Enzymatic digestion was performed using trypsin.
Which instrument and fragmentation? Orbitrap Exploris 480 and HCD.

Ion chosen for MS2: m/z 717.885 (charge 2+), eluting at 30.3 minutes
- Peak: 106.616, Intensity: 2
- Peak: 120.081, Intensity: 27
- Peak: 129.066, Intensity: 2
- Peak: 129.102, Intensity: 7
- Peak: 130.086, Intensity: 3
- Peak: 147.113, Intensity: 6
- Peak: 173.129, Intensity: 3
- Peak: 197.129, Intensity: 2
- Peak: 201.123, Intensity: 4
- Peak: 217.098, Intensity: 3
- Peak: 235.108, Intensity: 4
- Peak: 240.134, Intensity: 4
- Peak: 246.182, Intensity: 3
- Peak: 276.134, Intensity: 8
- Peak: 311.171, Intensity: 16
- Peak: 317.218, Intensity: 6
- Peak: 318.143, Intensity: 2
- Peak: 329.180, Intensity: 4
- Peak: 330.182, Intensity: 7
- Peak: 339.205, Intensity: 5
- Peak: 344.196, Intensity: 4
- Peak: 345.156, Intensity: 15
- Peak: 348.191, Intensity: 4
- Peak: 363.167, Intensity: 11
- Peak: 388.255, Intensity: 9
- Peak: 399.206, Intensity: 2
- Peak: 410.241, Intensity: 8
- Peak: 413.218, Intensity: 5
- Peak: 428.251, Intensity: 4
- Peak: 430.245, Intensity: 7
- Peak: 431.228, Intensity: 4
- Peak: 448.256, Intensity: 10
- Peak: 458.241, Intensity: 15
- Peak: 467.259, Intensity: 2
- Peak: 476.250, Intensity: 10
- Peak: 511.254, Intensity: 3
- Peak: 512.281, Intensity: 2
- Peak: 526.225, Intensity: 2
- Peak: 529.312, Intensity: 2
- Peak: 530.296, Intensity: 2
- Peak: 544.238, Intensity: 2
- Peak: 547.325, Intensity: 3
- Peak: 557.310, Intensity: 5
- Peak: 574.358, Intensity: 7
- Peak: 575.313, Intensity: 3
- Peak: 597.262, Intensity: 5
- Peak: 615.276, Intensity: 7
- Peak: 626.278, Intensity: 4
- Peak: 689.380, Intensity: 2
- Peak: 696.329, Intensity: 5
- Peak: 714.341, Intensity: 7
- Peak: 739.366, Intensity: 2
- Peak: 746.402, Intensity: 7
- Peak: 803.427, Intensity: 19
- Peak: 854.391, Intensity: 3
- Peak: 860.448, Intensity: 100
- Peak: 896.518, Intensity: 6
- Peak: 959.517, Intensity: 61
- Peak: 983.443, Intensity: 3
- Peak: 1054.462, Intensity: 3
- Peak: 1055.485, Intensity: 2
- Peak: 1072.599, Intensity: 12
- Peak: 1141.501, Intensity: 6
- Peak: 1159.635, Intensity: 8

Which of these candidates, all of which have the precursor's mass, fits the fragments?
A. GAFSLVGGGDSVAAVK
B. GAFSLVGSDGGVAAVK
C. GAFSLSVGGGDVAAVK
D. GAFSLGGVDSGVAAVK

Answer: A (GAFSLVGGGDSVAAVK). The counts of b and y ions that match are 17 for A, 15 for B, 12 for C and 13 for D.

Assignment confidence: 99%
Assigned peaks: 147.113 y1 | 246.182 y2 | 317.218 y3 | 388.255 y4 | 574.358 y6 | 689.380 y7 | 746.402 y8 | 803.427 y9 | 860.448 y10 | 959.517 y11 | 1072.599 y12 | 1159.635 y13 | 129.066 b2 | 276.134 b3 | 363.167 b4 | 476.250 b5 | 575.313 b6 | 129.102 y1-H2O | 130.086 y1-NH3 | 345.156 b4-H2O | 458.241 b5-H2O | 557.310 b6-H2O | 448.256 a5 | 547.325 a6 | 173.129 int SL-CO | 201.123 int SL | 217.098 int FS-H2O | 235.108 int FS | 329.180 int SVAA | 120.081 Imm-F
Likely interfering peptide: LKVAGAELNISAEDIDYSNK, charge 3, m/z 717.37; its peaks: 348.191 y3 | 511.254 y4 | 626.278 y5 | 739.366 y6 | 854.391 y7 | 896.518 b9 | 1054.462 y9 | 1141.501 y10